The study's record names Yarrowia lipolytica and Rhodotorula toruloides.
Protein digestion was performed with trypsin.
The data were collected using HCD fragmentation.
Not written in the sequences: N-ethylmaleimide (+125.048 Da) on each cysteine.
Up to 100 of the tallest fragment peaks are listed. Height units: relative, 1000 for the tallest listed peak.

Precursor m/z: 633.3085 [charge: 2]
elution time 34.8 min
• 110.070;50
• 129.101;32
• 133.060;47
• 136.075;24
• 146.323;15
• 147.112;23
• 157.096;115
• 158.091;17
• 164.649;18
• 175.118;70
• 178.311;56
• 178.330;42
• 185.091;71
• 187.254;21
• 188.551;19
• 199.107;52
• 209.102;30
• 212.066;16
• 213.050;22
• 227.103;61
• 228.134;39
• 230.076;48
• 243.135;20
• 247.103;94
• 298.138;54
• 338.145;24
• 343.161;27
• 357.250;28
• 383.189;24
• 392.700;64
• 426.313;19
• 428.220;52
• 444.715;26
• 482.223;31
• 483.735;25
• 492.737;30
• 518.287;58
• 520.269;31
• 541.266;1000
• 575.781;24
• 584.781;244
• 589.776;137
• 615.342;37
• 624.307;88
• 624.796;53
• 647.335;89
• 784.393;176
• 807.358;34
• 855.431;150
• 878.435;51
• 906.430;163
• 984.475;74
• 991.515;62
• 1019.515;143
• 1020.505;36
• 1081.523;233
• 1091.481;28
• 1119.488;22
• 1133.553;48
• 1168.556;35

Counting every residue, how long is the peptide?
The peptide has 11 residues.

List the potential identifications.
PSPEAHETIER, 0.99

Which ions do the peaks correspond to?
m/z 541.266: y9++
m/z 584.781: y10++
m/z 1081.523: y9
m/z 784.393: y6
m/z 855.431: y7
m/z 157.096: a2
m/z 647.335: y5
m/z 624.307: p-H2O++
m/z 984.475: y8
m/z 185.091: b2
m/z 175.118: y1
m/z 392.700: y6++
m/z 227.103: PE internal
m/z 518.287: y4
m/z 298.138: PEA internal
m/z 624.796: p-NH3++
m/z 428.220: y7++
m/z 199.107: PE-CO internal
m/z 110.070: H immonium
m/z 1168.556: y10
m/z 482.223: b5
m/z 209.102: AH internal
m/z 492.737: y8++
m/z 483.735: y8-H2O++
m/z 338.145: EAH internal
m/z 575.781: y10-H2O++
m/z 243.135: IE internal
m/z 158.091: y1-NH3